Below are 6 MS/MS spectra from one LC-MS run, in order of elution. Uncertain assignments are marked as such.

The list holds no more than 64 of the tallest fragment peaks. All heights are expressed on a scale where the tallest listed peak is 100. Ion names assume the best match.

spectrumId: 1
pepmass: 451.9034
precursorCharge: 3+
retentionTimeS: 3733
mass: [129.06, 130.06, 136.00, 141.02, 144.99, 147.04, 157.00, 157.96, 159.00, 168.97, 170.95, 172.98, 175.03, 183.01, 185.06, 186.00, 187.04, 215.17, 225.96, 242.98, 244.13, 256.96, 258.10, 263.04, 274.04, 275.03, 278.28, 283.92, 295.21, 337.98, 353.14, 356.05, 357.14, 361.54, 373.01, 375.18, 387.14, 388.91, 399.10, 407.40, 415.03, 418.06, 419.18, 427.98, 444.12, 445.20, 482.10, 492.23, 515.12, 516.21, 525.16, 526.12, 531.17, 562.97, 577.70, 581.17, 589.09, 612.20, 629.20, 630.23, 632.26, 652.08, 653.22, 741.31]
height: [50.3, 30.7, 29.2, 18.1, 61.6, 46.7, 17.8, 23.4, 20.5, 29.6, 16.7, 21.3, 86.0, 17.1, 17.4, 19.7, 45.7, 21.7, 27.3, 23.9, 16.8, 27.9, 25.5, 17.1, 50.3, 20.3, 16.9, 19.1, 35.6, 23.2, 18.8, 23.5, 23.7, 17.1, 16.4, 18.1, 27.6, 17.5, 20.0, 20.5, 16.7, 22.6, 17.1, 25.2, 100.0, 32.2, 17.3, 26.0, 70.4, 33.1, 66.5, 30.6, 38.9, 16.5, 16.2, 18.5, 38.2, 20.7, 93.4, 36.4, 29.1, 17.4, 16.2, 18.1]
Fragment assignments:
147.04  y1+ +K
144.99  b2+ +GS
444.12  b5+ +LGE
515.12  b6+ +A
399.10  b10++
129.06  y1-H2O+
445.20  b5+ M+1
Leading candidate: GSLGEAGAPGHKGSK via the M+1 peak (more likely than not); AEHGSVALPAVM[Oxidation]R (less likely)
More than one peptide fits the precursor and some of the fragments.

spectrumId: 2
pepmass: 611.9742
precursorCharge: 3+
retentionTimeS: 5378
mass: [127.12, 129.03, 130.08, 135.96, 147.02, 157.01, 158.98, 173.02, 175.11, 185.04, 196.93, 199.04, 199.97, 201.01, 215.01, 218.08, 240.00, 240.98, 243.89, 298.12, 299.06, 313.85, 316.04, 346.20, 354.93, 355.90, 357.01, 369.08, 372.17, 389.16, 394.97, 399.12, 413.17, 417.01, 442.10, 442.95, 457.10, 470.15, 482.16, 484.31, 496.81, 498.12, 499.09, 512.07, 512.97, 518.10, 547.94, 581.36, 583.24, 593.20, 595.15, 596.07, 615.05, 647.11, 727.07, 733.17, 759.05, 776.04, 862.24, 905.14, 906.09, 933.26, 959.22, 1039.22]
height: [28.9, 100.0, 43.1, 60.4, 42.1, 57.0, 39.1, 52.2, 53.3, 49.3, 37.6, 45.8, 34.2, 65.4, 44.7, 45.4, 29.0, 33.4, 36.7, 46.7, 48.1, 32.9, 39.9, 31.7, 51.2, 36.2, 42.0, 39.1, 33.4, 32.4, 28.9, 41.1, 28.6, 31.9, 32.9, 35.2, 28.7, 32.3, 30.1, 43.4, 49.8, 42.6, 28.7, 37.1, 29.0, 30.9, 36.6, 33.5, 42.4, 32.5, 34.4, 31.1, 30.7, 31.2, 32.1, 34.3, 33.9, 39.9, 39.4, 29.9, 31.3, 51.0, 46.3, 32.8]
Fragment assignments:
147.02  y1+ +K
218.08  y2+ +A
389.16  y3+ +K[Carbamyl]
518.10  y4+ +E
647.11  y5+ +E
905.14  y7+ +EE
201.01  b2+ +IS
316.04  b3+ +D
129.03  y1-H2O+
173.02  a2+
Leading candidate: ISDLTTNLAEEEEK[Carbamyl]AK (highly likely)
PTMs: carbamylation on K14; Elemental formula: C76H128N20O32; Calculated monoisotopic mass: 1832.9004 Da; Mass error: +0.2 ppm; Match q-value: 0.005; Residues whose order the peaks leave open: I1-S2, L4-A9

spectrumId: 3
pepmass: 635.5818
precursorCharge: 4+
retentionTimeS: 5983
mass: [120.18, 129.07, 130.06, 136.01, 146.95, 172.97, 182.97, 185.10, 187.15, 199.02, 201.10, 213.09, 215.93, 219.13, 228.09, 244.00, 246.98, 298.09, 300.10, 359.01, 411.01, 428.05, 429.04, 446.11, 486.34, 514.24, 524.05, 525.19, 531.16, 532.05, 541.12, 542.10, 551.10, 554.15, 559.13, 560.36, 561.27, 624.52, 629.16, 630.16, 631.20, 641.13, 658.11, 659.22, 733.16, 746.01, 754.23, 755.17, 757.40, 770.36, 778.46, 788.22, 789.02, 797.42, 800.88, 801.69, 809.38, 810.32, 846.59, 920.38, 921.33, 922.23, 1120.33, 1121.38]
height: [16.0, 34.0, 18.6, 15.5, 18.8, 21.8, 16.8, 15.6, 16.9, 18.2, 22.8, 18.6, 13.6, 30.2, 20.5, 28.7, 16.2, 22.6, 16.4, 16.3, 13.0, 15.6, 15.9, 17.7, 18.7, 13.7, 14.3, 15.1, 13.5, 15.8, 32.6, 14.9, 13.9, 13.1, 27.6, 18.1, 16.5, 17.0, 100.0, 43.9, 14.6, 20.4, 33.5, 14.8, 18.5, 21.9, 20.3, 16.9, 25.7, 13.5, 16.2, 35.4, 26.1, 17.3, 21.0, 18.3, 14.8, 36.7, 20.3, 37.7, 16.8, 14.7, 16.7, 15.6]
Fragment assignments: none made
Leading candidate: unknown

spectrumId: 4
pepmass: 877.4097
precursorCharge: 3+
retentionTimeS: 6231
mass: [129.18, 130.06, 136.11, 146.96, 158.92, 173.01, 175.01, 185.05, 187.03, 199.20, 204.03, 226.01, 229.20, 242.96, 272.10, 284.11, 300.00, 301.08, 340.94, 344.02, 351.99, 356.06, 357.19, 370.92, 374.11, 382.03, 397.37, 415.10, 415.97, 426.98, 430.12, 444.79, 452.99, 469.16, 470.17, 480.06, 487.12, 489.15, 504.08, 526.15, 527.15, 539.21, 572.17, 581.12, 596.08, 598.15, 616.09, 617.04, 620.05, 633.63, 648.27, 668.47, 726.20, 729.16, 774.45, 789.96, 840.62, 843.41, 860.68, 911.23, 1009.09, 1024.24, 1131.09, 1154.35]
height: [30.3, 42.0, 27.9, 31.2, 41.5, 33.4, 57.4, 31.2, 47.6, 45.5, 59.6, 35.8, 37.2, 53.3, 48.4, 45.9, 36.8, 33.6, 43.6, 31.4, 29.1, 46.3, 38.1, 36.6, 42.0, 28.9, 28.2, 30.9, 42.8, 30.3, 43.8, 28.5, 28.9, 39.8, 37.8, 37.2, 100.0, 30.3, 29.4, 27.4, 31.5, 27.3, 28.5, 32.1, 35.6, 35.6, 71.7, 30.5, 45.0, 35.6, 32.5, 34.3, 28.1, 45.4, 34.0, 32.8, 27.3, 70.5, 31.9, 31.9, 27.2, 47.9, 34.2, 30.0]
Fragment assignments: none made
Leading candidate: unidentified

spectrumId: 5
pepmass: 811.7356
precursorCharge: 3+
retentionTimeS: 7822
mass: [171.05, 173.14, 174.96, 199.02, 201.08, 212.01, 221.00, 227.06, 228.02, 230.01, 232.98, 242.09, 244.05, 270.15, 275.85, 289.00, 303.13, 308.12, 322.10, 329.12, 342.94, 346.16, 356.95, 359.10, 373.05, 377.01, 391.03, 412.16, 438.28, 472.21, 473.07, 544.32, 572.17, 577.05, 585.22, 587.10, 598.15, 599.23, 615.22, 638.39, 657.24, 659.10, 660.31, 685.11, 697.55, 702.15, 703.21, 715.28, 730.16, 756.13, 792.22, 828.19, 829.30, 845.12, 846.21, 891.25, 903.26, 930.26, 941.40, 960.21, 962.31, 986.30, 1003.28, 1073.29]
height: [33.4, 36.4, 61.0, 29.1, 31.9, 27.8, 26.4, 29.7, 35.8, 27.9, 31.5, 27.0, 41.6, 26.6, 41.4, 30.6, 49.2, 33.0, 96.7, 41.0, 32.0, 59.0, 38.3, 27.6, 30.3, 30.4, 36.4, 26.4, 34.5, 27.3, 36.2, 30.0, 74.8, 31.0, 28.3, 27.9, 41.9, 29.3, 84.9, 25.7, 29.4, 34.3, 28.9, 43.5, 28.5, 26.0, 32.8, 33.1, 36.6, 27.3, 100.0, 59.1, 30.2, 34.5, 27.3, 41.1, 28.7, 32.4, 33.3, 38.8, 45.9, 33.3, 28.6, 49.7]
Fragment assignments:
174.96  y1+ +R
346.16  y2+ +K[Carbamyl]
615.22  y5+ +PGD
702.15  y6+ +S
1003.28  y9+ +DDA
373.05  y10+++ +L
244.05  b2+ +DK
359.10  b3+ +D
715.28  b6+ +QEV
941.40  b8+ +LL
227.06  b2-NH3+
Leading candidate: DKDQEVLLQTFLDDASPGDK[Carbamyl]R (more likely than not)

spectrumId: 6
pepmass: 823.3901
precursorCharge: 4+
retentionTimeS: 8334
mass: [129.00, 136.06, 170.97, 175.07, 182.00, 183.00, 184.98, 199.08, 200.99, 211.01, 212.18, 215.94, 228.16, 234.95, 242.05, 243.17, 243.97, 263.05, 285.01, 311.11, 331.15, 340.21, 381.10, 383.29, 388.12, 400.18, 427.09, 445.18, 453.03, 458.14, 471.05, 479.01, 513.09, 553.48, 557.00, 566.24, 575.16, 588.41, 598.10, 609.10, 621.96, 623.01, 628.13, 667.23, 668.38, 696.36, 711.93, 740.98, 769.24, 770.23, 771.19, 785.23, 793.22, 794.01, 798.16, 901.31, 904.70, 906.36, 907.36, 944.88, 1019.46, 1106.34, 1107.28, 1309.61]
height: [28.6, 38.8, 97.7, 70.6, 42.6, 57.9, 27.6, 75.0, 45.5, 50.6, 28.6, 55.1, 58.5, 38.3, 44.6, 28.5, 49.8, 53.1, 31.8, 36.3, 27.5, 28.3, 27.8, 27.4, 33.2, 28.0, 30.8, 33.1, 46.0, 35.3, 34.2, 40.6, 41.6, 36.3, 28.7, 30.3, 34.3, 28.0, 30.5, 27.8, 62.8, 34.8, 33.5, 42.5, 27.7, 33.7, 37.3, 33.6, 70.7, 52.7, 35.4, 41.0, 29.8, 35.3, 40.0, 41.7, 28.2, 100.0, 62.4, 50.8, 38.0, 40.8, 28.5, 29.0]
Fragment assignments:
175.07  y1+ +R
769.24  y6+
906.36  y7+ +H
1019.46  y8+ +L
1106.34  y9+ +S
793.22  y13++
901.31  y15++ +TN[Deamidated]
944.88  y16++ +S
228.16  b2+ +LN
557.00  b5+ +TDI
628.13  b6+ +A
798.16  b8+ +GL
136.06  immonium Y
907.36  y7+ M+1
1107.28  y9+ M+1
Leading candidate: LNTDIAGLASAIDM[Oxidation]STN[Deamidated]YNSDSLHFSNVFR (about even); LNTDIAGLASAIDM[Oxidation]STNYNSDSLHFSN[Deamidated]VFR (less likely); LNTDIAGLASAIDM[Oxidation]STNYNSDSLHFSNVFR via the M+1 peak (less likely); LNTDIAGLASAIDM[Oxidation]STNYN[Deamidated]SDSLHFSNVFR (less likely)

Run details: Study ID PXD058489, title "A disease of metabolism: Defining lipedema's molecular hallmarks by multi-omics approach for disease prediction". The sample under study is from Homo sapiens. Sample conditions: run type: fraction series; material: subcutaneous adipose tissue; fraction: gel slice 1. Protease used: trypsin. Mass spectrometer: Orbitrap Fusion Lumos. MS2 resolution: low (0.5 m/z tolerance).